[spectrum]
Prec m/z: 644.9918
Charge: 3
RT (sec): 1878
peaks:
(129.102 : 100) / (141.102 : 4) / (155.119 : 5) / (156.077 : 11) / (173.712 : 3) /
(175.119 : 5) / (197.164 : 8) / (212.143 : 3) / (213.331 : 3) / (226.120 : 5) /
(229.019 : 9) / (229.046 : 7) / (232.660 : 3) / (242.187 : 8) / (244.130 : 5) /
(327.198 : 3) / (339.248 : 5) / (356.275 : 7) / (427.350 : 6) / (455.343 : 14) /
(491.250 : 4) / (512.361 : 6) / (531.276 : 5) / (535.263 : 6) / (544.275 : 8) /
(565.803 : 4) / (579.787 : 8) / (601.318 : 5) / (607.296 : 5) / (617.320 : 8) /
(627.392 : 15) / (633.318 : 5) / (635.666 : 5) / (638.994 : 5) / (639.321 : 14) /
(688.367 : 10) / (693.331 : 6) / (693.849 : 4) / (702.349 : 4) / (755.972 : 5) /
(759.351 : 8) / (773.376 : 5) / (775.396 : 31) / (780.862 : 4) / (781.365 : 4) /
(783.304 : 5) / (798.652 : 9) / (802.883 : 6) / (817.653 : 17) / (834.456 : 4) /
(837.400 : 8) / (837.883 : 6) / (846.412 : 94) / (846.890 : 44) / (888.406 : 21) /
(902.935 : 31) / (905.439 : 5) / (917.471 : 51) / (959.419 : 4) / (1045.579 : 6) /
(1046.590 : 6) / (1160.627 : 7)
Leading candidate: KLSSDQNDKAASAAREEL (confidence 99%)
Modifications: none
Formula: C78H133N25O32
Precursor mass error: -0.7 ppm
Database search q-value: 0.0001
Protein match: Lamin-B2 (LMNB2, Q03252)
Taxon: Homo sapiens
Neutral mass: 1931.954 Da
Order not fixed by the main ion series: Q6-N7, A14-L18
Peak labels: b2 (242.187); b5 (531.276); b10-H2O++ (535.263); b10++ (544.275); b11++ (579.787); y5 (617.320); prec-H2O+++ (638.994); prec-NH3+++ (639.321); y6 (688.367); y13-NH3++ (693.331); y14++ (759.351); b7 (773.376); y7 (775.396); y15++ (802.883); y16-H2O++ (837.400); y16-NH3++ (837.883); b8 (888.406); y17++ (902.935); y9 (917.471); y10 (1045.579); y10 13C (1046.590)

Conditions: Species: Homo sapiens. Experimental condition: material: frontal cortex; clinical group: Alzheimer's disease. The sample was digested using Lys-N. Instrument: Orbitrap Eclipse, HCD.